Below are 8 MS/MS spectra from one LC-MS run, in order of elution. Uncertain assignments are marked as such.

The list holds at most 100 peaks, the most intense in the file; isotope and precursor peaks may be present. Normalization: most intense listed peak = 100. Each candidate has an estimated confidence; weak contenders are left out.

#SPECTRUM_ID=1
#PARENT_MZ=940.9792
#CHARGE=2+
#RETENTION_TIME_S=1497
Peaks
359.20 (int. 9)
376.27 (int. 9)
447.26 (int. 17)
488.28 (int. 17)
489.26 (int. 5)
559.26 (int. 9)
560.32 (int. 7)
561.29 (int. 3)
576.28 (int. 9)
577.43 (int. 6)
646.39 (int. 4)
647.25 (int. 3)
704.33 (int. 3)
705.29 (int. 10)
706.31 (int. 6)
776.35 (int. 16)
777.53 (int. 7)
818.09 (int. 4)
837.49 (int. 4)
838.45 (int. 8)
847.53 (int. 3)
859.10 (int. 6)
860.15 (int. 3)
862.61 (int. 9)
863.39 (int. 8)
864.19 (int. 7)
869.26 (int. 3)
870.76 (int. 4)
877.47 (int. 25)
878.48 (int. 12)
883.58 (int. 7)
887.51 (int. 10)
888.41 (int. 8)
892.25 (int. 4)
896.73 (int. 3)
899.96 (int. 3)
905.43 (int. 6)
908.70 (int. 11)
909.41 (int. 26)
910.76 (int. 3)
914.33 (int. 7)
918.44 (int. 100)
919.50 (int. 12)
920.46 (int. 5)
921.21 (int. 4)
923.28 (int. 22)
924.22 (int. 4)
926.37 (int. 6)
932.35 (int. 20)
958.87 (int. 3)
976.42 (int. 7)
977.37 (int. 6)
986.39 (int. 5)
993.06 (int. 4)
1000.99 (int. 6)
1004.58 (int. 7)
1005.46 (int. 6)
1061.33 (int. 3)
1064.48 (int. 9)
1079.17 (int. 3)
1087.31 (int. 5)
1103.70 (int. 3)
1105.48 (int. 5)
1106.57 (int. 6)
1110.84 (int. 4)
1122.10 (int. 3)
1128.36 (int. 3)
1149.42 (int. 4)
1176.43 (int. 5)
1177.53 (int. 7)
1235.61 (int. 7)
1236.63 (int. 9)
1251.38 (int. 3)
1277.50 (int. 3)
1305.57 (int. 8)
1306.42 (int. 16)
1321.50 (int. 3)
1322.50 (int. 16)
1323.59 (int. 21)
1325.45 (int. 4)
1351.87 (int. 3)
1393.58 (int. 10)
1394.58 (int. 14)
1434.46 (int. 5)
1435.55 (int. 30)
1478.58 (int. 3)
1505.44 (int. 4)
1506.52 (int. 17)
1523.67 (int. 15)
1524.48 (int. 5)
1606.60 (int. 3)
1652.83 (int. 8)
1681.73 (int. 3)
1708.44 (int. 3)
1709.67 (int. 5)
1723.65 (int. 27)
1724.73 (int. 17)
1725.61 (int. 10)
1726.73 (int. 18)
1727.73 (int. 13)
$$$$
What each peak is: none
Proposed peptide: none found
Measured neutral mass: 1879.944 Da

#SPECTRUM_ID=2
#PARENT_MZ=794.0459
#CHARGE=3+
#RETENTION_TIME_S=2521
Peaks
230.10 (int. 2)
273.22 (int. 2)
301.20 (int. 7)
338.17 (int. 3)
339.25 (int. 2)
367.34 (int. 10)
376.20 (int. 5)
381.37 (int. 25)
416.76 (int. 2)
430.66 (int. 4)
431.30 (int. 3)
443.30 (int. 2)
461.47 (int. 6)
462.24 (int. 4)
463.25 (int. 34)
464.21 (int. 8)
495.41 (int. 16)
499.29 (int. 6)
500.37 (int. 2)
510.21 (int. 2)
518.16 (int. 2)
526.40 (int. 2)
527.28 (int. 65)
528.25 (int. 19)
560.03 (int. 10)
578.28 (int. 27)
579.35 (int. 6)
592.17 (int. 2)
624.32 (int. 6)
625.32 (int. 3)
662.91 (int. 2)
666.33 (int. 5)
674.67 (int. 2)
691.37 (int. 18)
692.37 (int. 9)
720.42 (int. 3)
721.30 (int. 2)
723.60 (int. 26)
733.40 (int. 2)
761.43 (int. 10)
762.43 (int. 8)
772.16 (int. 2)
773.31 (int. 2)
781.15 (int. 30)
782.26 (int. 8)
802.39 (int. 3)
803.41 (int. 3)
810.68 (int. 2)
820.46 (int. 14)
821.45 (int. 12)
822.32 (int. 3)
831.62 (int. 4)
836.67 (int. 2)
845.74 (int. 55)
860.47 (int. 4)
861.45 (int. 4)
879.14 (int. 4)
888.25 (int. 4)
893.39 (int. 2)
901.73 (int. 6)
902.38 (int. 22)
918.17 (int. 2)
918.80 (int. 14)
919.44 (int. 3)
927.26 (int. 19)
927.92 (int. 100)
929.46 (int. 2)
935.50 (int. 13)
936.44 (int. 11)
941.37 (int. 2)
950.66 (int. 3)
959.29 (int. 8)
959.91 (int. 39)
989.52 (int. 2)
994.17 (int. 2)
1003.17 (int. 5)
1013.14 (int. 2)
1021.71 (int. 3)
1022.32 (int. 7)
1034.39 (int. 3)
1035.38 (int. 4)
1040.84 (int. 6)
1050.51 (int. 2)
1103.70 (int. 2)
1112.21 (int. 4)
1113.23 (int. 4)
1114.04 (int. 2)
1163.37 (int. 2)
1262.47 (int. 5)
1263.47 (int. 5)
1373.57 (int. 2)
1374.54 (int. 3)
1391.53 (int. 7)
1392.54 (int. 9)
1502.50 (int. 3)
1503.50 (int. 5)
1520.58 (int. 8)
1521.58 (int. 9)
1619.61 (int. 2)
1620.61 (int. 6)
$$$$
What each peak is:
376.20 → y1
463.25 → y2
578.28 → y3
691.37 → y4
820.46 → y5
935.50 → y6
1050.51 → y7
1262.47 → y9
1391.53 → y10
1520.58 → y11
1619.61 → y12
927.26 → y14²⁺
301.20 → b1
527.28 → b3
624.32 → b4
761.43 → b5
381.37 → b5²⁺
860.47 → b6
989.52 → b7
495.41 → b7²⁺
560.03 → b8²⁺
723.60 → b11²⁺
781.15 → b12²⁺
845.74 → b13²⁺
902.38 → b14²⁺
802.39 → y5-H2O
1374.54 → y10-NH3
499.29 → a3
918.80 → y14-NH3²⁺ or y14-H2O²⁺
464.21 → y2+i
528.25 → b3+i
579.35 → y3+i
692.37 → y4+i
1263.47 → y9+i
Proposed peptide: (+229.16)-APEPHVEED(-18.01)DDDELDSK(+229.16) (very low); else (+229.16)-APEPHVEEDD(-18.01)DDELDSK(+229.16) (very low); else (+229.16)-APEPHVEEDDD(-18.01)DELDSK(+229.16) (very low)
The peaks do not settle the modification site.
Measured neutral mass: 2379.116 Da

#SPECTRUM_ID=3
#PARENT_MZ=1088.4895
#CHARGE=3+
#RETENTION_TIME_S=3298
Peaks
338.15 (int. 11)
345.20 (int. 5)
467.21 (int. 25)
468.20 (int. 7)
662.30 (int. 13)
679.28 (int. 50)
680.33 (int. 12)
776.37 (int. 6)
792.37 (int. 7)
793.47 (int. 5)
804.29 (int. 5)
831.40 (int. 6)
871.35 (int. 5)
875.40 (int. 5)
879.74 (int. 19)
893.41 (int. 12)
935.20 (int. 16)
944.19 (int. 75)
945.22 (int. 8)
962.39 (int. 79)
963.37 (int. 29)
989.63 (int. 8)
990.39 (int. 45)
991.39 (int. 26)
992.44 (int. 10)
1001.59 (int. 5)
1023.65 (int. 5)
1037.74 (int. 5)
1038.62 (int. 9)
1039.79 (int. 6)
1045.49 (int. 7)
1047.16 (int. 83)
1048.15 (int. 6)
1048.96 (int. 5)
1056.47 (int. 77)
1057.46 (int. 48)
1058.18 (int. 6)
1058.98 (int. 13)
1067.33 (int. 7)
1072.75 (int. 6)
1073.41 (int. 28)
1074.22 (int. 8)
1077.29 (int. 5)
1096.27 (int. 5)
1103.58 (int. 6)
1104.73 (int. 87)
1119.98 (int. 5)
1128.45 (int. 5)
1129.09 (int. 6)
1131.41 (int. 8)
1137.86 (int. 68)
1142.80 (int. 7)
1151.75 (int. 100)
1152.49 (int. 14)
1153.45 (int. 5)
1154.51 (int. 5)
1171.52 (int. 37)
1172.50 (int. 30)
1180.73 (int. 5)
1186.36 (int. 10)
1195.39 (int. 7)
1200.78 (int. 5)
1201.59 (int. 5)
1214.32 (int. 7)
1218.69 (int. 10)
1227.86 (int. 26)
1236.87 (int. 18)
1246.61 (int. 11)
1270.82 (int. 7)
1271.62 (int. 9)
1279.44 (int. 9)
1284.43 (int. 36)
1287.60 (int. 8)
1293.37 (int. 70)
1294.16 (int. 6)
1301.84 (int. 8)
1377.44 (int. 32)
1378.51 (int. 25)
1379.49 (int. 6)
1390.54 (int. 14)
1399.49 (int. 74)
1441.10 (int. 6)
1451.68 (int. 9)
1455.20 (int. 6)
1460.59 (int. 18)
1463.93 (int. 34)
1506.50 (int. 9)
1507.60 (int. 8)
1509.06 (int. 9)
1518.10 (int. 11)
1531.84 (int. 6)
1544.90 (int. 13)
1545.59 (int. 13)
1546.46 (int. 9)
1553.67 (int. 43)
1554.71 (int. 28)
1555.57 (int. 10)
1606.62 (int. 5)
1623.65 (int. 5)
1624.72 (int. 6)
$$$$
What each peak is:
338.15 → y2
467.21 → y3
679.28 → y5
792.37 → y6
893.41 → y7
1056.47 → y8
1171.52 → y9
879.74 → y12²⁺
944.19 → y13²⁺
1001.59 → y14²⁺
1058.98 → y15²⁺
1151.75 → y17²⁺
1301.84 → y20²⁺
1460.59 → y23²⁺
345.20 → b1
662.30 → b4
776.37 → b5
962.39 → b7
1377.44 → b11
1506.50 → b12
989.63 → b14²⁺
1047.16 → b15²⁺
1104.73 → b16²⁺
1186.36 → b17²⁺
1236.87 → b18²⁺
1293.37 → b19²⁺
1399.49 → b21²⁺
1463.93 → b22²⁺
1545.59 → b23²⁺
875.40 → y7-H2O
1390.54 → b21-NH3²⁺ or b21-H2O²⁺
468.20 → y3+i
680.33 → y5+i
793.47 → y6+i
963.37 → b7+i
1057.46 → y8+i
1172.50 → y9+i
1378.51 → b11+i
1507.60 → b12+i
Proposed peptide: (+229.16)-DTSENADGQS(+27.99)DENK(+229.16)DDYTIPDEYR (moderate); else (+229.16)-DTS(+27.99)ENADGQSDENK(+229.16)DDYTIPDEYR (very low)
The peaks do not settle the modification site.
Measured neutral mass: 3262.447 Da

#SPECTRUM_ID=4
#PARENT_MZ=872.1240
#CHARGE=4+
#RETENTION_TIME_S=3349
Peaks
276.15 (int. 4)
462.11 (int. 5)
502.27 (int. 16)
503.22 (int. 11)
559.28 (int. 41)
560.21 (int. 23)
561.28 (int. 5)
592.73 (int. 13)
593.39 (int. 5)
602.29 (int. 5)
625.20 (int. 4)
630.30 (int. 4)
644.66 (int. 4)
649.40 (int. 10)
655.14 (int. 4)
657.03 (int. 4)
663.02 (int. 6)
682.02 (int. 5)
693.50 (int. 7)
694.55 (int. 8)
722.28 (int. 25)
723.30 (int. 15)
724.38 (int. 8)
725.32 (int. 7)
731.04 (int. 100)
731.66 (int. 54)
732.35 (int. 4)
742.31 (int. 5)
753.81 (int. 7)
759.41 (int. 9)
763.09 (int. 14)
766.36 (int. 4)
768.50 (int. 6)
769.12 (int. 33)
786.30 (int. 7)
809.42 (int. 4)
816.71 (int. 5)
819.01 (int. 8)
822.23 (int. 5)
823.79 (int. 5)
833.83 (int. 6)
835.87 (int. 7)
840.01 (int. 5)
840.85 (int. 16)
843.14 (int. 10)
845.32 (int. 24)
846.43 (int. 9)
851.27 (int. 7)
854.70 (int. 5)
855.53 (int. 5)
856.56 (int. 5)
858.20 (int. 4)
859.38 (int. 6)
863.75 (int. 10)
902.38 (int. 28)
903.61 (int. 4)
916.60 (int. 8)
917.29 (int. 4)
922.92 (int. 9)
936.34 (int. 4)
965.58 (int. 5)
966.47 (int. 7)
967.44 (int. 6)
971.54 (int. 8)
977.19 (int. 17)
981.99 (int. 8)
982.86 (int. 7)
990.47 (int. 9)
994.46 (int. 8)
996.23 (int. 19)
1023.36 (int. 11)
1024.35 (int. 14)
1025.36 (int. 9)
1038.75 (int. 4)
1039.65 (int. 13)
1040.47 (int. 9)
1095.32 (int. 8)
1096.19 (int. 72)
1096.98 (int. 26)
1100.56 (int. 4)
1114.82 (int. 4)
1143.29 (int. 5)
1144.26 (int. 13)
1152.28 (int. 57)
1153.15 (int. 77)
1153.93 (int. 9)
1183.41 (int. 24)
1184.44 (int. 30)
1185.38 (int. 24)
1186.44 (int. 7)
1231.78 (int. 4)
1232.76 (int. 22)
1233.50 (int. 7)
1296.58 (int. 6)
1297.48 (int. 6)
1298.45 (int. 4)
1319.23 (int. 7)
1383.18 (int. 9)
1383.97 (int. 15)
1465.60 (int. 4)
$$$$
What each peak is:
276.15 → y2
502.27 → y4
559.28 → y5
722.28 → y6
851.27 → y7
966.47 → y8
1023.36 → y9
1183.41 → y10
1296.58 → y11
694.55 → b9²⁺
845.32 → b12²⁺
902.38 → b13²⁺
981.99 → b14²⁺
1152.28 → b17²⁺
723.30 → y6+i
1297.48 → y11+i
Proposed peptide: (+229.16)-DK(+229.16)D(-18.01)DDGGEDDDANC(+57.02)NLIC(+57.02)GDEYGPETR (very low); else (+229.16)-D(-18.01)K(+229.16)DDDGGEDDDANC(+57.02)NLIC(+57.02)GDEYGPETR (very low); else (+229.16)-DK(+229.16)DD(-18.01)DGGEDDDANC(+57.02)NLIC(+57.02)GDEYGPETR (very low); else (+229.16)-DK(+229.16)DDD(-18.01)GGEDDDANC(+57.02)NLIC(+57.02)GDEYGPETR (very low)
The peaks do not settle the modification site.
Measured neutral mass: 3484.467 Da

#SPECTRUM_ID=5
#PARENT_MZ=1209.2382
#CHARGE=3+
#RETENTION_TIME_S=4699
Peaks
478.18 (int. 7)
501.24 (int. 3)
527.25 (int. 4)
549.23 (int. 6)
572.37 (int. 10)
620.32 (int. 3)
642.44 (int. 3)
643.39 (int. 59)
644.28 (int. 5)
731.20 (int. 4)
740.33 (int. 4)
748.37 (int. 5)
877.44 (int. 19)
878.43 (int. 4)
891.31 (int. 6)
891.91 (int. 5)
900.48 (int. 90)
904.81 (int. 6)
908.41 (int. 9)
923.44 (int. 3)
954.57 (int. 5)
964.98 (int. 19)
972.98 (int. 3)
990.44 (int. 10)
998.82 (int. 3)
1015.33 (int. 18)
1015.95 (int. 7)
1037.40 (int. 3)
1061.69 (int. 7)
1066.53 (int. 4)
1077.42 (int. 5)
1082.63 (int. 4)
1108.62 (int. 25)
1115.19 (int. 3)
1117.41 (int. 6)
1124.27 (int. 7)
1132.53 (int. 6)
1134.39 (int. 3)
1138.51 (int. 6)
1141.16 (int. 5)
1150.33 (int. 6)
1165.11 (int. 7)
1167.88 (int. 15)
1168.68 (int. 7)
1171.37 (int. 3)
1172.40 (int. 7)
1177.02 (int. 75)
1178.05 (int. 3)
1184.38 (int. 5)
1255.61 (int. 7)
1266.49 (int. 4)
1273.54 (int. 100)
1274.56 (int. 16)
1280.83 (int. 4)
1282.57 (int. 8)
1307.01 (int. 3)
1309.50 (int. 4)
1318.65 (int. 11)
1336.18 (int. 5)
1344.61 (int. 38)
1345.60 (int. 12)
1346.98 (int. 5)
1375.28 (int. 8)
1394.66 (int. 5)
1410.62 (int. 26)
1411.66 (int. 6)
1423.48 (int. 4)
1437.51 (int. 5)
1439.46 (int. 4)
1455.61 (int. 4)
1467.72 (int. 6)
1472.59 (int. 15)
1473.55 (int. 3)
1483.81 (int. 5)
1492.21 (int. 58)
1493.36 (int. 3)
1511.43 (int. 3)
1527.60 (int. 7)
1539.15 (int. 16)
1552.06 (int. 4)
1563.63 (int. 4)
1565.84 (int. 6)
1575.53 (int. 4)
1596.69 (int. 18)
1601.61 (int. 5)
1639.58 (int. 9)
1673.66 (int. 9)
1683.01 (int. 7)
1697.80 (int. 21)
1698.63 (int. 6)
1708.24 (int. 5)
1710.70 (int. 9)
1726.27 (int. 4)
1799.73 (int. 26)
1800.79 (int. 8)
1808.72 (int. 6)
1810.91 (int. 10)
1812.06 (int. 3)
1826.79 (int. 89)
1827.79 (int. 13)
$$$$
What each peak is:
478.18 → y4
549.23 → y5
620.32 → y6
748.37 → y7
877.44 → y8
990.44 → y9
1273.54 → y12
1344.61 → y13
1472.59 → y14
1601.61 → y15
1799.73 → y17
900.48 → y17²⁺
964.98 → y18²⁺
1015.33 → y19²⁺
1108.62 → y21²⁺
1172.40 → y22²⁺
1492.21 → y28²⁺
1527.60 → y29²⁺
501.24 → b3
572.37 → b4
643.39 → b5
740.33 → b6
954.57 → b8
1082.63 → b9
1282.57 → b11
1410.62 → b12
1467.72 → b13
1596.69 → b14
1697.80 → b15
1826.79 → b16
1077.42 → b19²⁺
1177.02 → b21²⁺
1318.65 → b24²⁺
1539.15 → b28²⁺
1726.27 → b32²⁺
1255.61 → y12-H2O
1455.61 → y14-NH3
1167.88 → b21-H2O²⁺
1673.66 → b31-H2O²⁺
644.28 → b5+i
878.43 → y8+i
1274.56 → y12+i
1345.60 → y13+i
1411.66 → b12+i
1473.55 → y14+i
1698.63 → b15+i
1800.79 → y17+i
1827.79 → b16+i
Proposed peptide: (+229.16)-AAEAAPP(+15.99)TQEAQGETEPTEQAPDALEQAADTSR (low); else (+229.16)-AAEAAP(+15.99)PTQEAQGETEPTEQAPDALEQAADTSR (very low)
The peaks do not settle the modification site.
Measured neutral mass: 3624.693 Da

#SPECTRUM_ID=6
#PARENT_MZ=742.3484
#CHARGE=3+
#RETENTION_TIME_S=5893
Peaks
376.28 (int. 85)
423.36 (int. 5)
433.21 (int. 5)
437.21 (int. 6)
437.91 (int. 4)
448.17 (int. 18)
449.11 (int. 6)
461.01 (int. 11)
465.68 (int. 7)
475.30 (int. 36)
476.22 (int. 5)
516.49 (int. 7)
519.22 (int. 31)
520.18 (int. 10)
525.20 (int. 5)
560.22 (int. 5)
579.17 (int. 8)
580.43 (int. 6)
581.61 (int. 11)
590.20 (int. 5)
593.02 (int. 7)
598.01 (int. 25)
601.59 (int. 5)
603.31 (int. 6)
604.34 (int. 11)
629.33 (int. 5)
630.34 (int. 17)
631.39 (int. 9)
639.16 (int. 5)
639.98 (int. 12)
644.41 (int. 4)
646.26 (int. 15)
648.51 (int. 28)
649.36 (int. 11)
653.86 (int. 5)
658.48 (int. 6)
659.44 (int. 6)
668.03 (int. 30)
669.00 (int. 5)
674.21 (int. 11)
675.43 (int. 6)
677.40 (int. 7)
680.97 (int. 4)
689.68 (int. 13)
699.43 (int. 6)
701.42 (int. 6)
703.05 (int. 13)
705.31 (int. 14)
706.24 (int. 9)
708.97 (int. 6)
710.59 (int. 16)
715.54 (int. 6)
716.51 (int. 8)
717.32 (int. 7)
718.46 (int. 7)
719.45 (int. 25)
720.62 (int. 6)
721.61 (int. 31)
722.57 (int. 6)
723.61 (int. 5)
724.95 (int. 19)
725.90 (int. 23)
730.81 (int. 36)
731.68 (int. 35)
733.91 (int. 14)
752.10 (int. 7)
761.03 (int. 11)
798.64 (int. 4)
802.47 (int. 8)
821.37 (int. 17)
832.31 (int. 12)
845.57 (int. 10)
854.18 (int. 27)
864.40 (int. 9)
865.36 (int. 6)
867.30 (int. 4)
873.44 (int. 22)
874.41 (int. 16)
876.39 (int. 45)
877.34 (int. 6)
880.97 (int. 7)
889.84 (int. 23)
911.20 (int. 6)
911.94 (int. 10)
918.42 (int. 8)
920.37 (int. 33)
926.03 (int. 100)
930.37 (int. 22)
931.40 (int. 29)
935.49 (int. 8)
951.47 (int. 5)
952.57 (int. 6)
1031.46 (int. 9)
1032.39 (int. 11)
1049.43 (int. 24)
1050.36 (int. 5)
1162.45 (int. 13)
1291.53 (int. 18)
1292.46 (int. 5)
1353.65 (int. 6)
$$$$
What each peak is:
448.17 → y4
519.22 → y5
705.31 → y6
873.44 → y8
437.21 → y8²⁺
930.37 → y9
465.68 → y9²⁺
1031.46 → y10
580.43 → y11²⁺
630.34 → b4
864.40 → b6
951.47 → b7
598.01 → b9²⁺
648.51 → b10²⁺
761.03 → b13²⁺
918.42 → b16²⁺
1049.43 → b8-NH3
668.03 → b11-H2O²⁺
449.11 → y4+i
520.18 → y5+i
631.39 → b4+i
706.24 → y6+i
865.36 → b6+i
874.41 → y8+i
1050.36 → b8-NH3+i
Proposed peptide: (+229.16)-DDGISFSN(+0.98)QTGPAWAGSER (moderate); else (+229.16)-DDGISFSNQ(+0.98)TGPAWAGSER (very low)
The peaks do not settle the modification site.
Measured neutral mass: 2224.023 Da

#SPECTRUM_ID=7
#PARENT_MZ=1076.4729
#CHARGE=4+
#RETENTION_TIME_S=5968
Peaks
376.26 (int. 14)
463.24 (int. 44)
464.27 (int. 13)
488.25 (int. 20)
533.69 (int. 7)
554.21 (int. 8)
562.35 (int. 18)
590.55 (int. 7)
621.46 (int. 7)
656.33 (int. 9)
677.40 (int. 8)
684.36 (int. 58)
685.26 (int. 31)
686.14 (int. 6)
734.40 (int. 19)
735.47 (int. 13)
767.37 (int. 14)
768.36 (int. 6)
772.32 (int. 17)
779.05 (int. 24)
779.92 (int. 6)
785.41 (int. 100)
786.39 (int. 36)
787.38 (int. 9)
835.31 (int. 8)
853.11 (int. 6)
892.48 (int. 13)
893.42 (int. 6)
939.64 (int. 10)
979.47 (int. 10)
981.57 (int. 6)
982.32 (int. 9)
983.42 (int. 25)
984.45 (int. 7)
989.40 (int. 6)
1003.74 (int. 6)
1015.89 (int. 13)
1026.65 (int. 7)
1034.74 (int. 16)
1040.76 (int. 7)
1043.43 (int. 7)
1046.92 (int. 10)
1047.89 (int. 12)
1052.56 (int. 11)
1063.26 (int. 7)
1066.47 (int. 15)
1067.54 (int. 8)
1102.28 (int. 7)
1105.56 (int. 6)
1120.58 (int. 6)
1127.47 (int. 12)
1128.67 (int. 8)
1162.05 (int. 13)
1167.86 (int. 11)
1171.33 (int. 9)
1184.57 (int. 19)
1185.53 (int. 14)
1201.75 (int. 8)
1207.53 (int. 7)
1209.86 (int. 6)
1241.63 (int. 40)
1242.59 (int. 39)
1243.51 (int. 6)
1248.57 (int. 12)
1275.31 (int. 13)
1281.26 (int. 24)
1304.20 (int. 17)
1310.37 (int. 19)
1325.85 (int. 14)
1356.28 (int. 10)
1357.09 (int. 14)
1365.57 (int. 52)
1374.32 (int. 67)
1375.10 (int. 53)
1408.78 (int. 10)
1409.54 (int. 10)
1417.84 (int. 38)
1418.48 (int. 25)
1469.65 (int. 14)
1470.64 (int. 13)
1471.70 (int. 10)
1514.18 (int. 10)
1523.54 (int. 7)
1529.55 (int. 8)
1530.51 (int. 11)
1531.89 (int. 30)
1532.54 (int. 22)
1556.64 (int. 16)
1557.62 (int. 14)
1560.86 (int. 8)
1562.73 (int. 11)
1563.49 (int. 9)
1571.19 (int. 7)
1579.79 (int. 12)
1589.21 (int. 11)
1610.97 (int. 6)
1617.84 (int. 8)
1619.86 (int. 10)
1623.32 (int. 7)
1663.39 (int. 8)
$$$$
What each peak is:
376.26 → y1
463.24 → y2
562.35 → y3
677.40 → y4
734.40 → y5
835.31 → y6
892.48 → y7
979.47 → y8
1066.47 → y9
533.69 → y9²⁺
1325.85 → y22²⁺
1374.32 → y23²⁺
1417.84 → y24²⁺
1531.89 → y26²⁺
488.25 → b2
684.36 → b4
785.41 → b5
983.42 → b7
1127.47 → b9
1184.57 → b10
1241.63 → b11
1469.65 → b13
1556.64 → b14
1171.33 → b21²⁺
1562.73 → b27²⁺
1579.79 → y28-H2O²⁺
767.37 → b5-H2O
1052.56 → b8-H2O
1162.05 → b21-H2O²⁺
656.33 → a4
464.27 → y2+i
685.26 → b4+i
768.36 → b5-H2O+i
786.39 → b5+i
893.42 → y7+i
984.45 → b7+i
1067.54 → y9+i
1128.67 → b9+i
1185.53 → b10+i
1242.59 → b11+i
1470.64 → b13+i
1557.62 → b14+i
Proposed peptide: (+229.16)-EEPVTPTSGGGPMSPQDDEAEEES(+79.97)DNELSSGTGDVSK(+229.16) (low); else (+229.16)-EEPVTPTSGGGPMS(+79.97)PQDDEAEEESDNELSSGTGDVSK(+229.16) (very low)
The peaks do not settle the modification site.
Measured neutral mass: 4301.862 Da

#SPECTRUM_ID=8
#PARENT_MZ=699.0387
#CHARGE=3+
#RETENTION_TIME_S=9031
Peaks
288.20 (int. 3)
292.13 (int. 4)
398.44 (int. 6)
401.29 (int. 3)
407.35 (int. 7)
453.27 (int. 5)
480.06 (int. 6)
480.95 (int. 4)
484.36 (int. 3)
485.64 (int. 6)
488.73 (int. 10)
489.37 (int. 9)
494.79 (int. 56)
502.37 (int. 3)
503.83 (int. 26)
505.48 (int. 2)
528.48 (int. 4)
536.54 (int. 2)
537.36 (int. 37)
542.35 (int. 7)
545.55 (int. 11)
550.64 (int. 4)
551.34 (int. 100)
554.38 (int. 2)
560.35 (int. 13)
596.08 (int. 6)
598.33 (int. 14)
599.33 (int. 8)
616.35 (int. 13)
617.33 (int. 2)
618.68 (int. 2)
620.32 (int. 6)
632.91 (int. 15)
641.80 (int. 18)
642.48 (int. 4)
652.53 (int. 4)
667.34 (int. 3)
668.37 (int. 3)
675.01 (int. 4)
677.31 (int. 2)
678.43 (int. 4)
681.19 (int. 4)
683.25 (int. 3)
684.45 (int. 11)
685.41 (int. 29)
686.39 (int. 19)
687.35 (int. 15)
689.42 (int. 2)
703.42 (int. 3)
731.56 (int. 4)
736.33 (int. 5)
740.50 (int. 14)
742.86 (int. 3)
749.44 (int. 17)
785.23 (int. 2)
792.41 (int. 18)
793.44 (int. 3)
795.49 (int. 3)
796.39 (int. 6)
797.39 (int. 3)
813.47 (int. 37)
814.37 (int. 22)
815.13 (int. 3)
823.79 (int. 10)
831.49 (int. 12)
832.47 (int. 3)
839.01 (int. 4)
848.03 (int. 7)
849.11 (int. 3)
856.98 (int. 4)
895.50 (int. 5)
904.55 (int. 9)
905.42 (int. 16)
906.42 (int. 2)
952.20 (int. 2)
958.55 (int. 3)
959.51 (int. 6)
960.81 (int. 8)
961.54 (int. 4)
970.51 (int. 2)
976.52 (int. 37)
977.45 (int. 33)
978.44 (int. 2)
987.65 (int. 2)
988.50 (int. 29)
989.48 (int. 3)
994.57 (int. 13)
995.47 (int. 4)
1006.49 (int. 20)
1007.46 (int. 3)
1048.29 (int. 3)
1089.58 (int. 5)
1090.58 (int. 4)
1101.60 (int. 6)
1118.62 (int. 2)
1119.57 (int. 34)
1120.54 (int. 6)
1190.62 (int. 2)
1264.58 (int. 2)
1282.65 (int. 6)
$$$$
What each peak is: none
Proposed peptide: unknown
Measured neutral mass: 2094.094 Da

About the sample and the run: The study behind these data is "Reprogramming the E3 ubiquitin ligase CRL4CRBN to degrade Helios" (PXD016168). The biological material was derived from Homo sapiens. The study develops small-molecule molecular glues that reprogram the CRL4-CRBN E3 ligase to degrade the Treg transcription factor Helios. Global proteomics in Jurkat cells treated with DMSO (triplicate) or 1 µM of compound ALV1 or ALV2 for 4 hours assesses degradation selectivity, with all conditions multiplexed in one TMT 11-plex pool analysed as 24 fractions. Sample conditions: run type: fraction series; strain: Jurkat; material: cells; health: T-cell acute lymphoblastic leukemia cell line; time: 4 hours; tmt channels: vehicle (DMSO) x3, ALV1 1 µM, ALV2 1 µM; fraction: 1. Protease for the digest: trypsin. Spectra were recorded on Orbitrap Fusion Lumos using CID fragmentation. Fragment tolerance: 0.5 m/z.